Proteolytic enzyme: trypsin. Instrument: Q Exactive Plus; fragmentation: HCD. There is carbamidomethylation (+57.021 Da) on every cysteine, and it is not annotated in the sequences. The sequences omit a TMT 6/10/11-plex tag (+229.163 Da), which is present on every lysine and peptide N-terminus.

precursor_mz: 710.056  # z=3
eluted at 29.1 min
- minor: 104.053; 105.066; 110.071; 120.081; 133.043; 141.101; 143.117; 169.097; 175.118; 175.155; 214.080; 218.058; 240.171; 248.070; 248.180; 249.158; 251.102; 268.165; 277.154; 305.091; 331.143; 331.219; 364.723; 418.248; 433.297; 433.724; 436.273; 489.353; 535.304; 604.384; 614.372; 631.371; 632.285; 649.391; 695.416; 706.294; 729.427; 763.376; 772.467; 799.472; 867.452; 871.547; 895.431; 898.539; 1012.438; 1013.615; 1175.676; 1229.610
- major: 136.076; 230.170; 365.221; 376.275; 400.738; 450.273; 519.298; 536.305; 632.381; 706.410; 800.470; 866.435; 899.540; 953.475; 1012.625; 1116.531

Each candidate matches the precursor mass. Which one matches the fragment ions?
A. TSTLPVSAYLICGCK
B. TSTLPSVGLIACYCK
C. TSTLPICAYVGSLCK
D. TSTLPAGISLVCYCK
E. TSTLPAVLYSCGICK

Candidate E. The b and y ions that match come to 9 for A, 7 for B, 8 for C, 8 for D and 18 for E.

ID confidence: secure, 99%
Fragment ions: y(1)+ 376.275, y(2)+ 536.305, y(3)+ 649.391, y(4)+ 706.410, y(5)+ 866.435, y(5)++ 433.724, y(6)+ 953.475, y(7)+ 1116.531, y(8)+ 1229.610, b(1)+ 331.219, b(2)+ 418.248, b(3)+ 519.298, b(4)+ 632.381, b(5)+ 729.427, b(6)+ 800.470, b(7)+ 899.540, b(8)+ 1012.625, b(9)+ 1175.676, b(4)-H2O+ 614.372, a(4)+ 604.384, a(7)+ 871.547, PA-CO internal 141.101, PA internal 169.097, CG internal 218.058, SC internal 248.070, LY-CO internal 249.158, YS internal 251.102, PAV internal 268.165, LY internal 277.154, SCG internal 305.091, CGI internal 331.143, immonium C(cam) 133.043, immonium Y 136.076, tag ion 230.170